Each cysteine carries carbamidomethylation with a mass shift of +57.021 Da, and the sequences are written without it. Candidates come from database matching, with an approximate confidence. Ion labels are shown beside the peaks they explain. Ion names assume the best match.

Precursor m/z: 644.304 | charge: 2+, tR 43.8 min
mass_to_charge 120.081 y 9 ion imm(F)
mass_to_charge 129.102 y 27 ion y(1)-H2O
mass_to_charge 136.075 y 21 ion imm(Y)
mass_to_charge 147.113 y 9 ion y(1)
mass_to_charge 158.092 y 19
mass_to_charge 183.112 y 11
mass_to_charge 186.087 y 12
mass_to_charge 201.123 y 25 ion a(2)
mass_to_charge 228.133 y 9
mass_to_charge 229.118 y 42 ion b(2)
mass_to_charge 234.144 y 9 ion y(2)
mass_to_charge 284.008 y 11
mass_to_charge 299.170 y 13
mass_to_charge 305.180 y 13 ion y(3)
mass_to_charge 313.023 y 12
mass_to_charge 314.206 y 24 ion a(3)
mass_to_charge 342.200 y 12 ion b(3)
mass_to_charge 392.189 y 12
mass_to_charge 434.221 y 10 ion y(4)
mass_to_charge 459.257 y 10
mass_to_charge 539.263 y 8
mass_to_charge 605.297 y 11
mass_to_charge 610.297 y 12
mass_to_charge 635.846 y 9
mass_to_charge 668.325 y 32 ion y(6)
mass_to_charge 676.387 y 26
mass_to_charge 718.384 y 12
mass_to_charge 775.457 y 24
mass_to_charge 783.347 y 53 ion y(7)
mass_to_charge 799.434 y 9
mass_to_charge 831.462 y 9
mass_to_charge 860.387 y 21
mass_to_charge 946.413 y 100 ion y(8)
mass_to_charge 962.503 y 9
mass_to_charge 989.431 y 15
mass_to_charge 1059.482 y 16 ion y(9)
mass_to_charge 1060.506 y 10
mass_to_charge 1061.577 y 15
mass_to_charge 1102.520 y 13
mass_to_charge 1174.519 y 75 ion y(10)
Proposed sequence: IN(deam)LYDSFEASK
Certainty: 99%
Matched intensity: 61%; Backbone bonds with an ion: 9 of 10; Species: Homo sapiens

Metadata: Material from Homo sapiens was analysed. Digestion: trypsin. Fragmentation was done with HCD.